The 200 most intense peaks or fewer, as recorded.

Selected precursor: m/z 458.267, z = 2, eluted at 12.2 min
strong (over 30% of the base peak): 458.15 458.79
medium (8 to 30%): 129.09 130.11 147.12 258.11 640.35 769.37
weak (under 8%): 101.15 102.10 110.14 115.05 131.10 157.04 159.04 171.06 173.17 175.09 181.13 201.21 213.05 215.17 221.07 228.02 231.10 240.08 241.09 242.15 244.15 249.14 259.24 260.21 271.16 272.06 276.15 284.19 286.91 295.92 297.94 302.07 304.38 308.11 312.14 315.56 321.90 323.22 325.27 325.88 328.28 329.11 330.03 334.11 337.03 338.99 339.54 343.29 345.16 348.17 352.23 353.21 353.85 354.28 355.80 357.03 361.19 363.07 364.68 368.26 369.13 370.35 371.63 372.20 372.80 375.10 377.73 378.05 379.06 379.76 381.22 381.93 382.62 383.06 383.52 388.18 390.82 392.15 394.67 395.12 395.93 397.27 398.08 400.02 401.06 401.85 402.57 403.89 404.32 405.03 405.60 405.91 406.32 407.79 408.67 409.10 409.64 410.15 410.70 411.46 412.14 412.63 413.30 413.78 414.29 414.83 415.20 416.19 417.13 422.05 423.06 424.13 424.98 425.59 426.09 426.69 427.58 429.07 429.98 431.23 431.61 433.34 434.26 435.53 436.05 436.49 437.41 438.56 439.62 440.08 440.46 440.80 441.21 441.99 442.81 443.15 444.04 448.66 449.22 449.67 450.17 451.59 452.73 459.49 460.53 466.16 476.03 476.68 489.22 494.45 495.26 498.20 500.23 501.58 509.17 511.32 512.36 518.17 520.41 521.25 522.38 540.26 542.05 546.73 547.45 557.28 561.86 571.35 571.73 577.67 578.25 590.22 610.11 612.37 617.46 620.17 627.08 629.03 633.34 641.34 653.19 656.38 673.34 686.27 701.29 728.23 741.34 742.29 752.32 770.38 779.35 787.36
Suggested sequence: QRLIEEK
Est. probability: 0.55
Runners-up: QRLLEEK (0.30)
The I/L forms fit the peaks equally well.
Measured neutral mass: 914.519 Da
What each peak is for the first candidate:
101.15 → a1
129.09 → y1-18
147.12 → y1
276.15 → y2
381.22 → b3-17
449.22 → p-18^2+
511.32 → b4
512.36 → b4 iso1
640.35 → b5
641.34 → b5 iso1
769.37 → b6
787.36 → y6

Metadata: The sample was taken from Homo sapiens. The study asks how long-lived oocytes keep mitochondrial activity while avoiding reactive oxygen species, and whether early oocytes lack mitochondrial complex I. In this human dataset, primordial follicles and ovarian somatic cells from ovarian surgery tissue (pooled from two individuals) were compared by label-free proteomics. Protein digestion was performed with trypsin. Instrument: Orbitrap Eclipse (fragmentation by HCD). Fragment m/z values are accurate only to about 0.5.